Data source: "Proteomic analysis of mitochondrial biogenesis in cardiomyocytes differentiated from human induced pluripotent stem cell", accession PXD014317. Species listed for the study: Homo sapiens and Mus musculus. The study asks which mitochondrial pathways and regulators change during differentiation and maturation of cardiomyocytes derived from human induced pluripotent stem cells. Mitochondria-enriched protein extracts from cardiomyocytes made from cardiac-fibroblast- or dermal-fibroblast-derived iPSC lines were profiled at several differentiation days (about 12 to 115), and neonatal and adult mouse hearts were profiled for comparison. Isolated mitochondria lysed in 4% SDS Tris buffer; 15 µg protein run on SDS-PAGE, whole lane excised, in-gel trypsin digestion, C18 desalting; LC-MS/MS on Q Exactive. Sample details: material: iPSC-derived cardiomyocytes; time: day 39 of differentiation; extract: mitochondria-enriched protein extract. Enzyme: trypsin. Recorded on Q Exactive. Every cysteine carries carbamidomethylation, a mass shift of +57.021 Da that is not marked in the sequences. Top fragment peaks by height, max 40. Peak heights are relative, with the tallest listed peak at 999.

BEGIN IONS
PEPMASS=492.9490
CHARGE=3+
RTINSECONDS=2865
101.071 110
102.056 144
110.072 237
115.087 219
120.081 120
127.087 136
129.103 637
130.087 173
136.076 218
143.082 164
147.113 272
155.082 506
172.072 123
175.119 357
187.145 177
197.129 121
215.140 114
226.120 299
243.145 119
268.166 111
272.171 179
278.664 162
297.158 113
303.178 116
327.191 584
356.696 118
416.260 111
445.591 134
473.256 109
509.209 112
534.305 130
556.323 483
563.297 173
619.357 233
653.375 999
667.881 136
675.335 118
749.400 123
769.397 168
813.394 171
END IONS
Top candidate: AAPGLTANKPPAAAAR
How sure: very likely
Formula: C64H109N21O19
Intensity explained: 60%
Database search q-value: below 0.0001
Taxon: Homo sapiens
Measured neutral mass: 1475.825 Da
Peaks accounted for: 115.087 is a2 | 127.087 is PG-CO internal | 143.082 is b2 | 155.082 is PG internal | 175.119 is y1 | 187.145 is LT-CO internal | 197.129 is LT-H2O internal | 215.140 is LT internal | 226.120 is APG internal | 243.145 is NK internal | 268.166 is PGL internal | 278.664 is y6²⁺ | 297.158 is b4 | 327.191 is y7²⁺ | 445.591 is y14³⁺ | 534.305 is y11²⁺ | 556.323 is y6 | 619.357 is y13²⁺ | 653.375 is y7 | 667.881 is y14²⁺